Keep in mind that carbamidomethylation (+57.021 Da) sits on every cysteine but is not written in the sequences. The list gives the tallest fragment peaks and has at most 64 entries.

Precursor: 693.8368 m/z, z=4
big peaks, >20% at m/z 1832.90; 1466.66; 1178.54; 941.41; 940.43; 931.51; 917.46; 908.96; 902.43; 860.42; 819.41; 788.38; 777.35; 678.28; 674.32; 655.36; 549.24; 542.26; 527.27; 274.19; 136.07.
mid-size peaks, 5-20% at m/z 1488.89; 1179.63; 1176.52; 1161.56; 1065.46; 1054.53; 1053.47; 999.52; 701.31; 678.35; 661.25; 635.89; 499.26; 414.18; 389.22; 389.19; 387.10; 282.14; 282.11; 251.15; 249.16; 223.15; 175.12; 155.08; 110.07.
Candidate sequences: {"HIEFFNNYLKPGMQLYVECDVR": 0.99}
Modifications: only the fixed ones; Monoisotopic mass: 2771.3200 Da; Precursor mass error: -0.7 ppm; Explained intensity: 70%; Bonds covered: 16 of 21; Neutral mass: 2771.318 Da; Stretches of unproven order: H1-I2, E3-F4, P11-Q14
Identified fragments: 110.07: H immonium, 136.07: Y immonium, 175.12: y1, 251.15: b2, 274.19: y2, 389.19: y6^2, 389.22: y3, 414.18: int. PGMQ, 527.27: b4, 549.24: y4, 661.25: y5-17, 674.32: b5, 678.28: y5, 777.35: y6, 788.38: b6, 860.42: b14^2, 902.43: b7, 940.43: y7, 1065.46: b8, 1161.56: b9-17, 1178.54: b9, 1466.66: y12, 1832.90: b15

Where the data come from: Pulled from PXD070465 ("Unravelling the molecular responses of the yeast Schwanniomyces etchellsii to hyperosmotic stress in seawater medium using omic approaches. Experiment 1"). Recorded for this sample: organism: Schwanniomyces etchellsii; strain: CECT 11406; material: yeast cells. The proteins were cleaved with trypsin. MS instrument: TripleTOF 6600+.